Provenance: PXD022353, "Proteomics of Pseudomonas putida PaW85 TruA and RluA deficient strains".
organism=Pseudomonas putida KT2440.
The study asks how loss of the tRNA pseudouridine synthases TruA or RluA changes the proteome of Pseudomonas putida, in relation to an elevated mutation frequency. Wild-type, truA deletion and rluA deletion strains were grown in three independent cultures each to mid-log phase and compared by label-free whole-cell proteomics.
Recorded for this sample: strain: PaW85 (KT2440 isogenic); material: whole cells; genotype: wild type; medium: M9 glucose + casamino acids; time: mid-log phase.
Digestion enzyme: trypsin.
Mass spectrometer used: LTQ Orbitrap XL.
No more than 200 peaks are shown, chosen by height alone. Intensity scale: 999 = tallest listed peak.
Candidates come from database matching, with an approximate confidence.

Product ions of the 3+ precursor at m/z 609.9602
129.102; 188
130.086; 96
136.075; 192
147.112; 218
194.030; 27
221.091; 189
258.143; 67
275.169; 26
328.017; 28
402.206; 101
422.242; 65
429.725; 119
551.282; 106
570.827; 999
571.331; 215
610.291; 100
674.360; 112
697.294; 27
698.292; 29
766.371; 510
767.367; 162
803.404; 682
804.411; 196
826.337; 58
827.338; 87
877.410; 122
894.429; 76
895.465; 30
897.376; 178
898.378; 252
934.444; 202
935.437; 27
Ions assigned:
147.112 y1+ +K
275.169 y2+ +Q
422.242 y3+ +F
551.282 y4+ +E
766.371 y6+ +SQ
894.429 y7+ +Q
674.360 b5+
803.404 b6+ +E
402.206 b6++
934.444 b7+ +M
129.102 y1-H2O+
130.086 y1-NH3+
258.143 y2-NH3+
877.410 y7-NH3+
767.367 y6+ 13C
804.411 b6+ 13C
First choice: LQRFEEMQSQEFQK
ID confidence: 0.99
Mods: none
Chemical formula: C79H122N22O26S
Calculated mass: 1826.8621 Da
Error: -1.8 ppm
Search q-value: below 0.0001
Protein match: Energy-dependent translational throttle protein EttA (ettA, Q88Q24)
Organism: Pseudomonas putida
Order not fixed by the main ion series: L1-E5, S9-Q10